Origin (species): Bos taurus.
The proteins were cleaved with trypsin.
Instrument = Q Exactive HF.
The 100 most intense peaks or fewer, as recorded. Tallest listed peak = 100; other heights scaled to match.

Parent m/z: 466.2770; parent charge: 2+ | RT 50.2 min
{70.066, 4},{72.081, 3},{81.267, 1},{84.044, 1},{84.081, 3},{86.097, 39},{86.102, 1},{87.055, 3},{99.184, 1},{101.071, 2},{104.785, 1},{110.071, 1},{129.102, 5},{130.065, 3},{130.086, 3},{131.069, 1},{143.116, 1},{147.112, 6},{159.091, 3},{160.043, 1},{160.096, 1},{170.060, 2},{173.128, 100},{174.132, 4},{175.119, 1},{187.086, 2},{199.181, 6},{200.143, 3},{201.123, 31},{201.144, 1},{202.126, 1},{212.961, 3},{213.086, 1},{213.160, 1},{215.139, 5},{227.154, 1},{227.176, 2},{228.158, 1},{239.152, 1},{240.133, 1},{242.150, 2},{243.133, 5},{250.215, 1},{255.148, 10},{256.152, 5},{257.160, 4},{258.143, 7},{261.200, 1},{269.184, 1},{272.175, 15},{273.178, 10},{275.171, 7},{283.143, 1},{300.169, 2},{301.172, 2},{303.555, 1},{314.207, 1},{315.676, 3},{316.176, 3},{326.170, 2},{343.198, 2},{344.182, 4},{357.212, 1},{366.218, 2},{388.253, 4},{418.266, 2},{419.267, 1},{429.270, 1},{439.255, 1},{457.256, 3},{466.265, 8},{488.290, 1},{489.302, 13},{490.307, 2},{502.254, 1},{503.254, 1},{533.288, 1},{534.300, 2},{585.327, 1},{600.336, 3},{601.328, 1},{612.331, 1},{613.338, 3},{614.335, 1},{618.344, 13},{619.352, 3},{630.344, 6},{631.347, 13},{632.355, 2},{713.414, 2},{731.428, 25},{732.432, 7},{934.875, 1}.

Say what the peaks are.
{"84.04": "imm E-H2O", "84.08": "imm K-NH3", "86.10": "imm L/I", "101.07": "imm Q", "129.10": "y1-H2O", "130.09": "y1-NH3", "147.11": "y1", "173.13": "a2", "174.13": "a2 isotope", "199.18": "internal-LL-CO", "201.12": "b2", "202.13": "b2 isotope", "215.14": "internal-TL", "227.18": "internal-LL", "242.15": "internal-LQ", "243.13": "internal-LE", "257.16": "y2-H2O", "258.14": "y2-NH3", "275.17": "y2", "314.21": "b3", "326.17": "internal-LET-H2O", "343.20": "internal-TLQ", "344.18": "internal-LET", "357.21": "y6-H2O++", "366.22": "y6++", "388.25": "y3", "489.30": "y4", "490.31": "y4 isotope", "600.34": "y5-H2O", "618.34": "y5", "619.35": "y5 isotope", "713.41": "y6-H2O", "731.43": "y6", "732.43": "y6 isotope"}

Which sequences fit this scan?
SLLETLQK
Probability correct: 99%
Could also be: -

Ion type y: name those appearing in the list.
y1, y2, y3, y4, y5 and y6.

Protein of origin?
Prenylcysteine oxidase 1 (PCYOX1, F1N2K1), residues 201 to 208.

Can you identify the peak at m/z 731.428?
Assignment for m/z 731.428: y6, i.e. the last 6 residues (LETLQK), charge 1+.

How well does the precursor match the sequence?
Referenced to the computed m/z of 466.2766, the error is +0.9 ppm.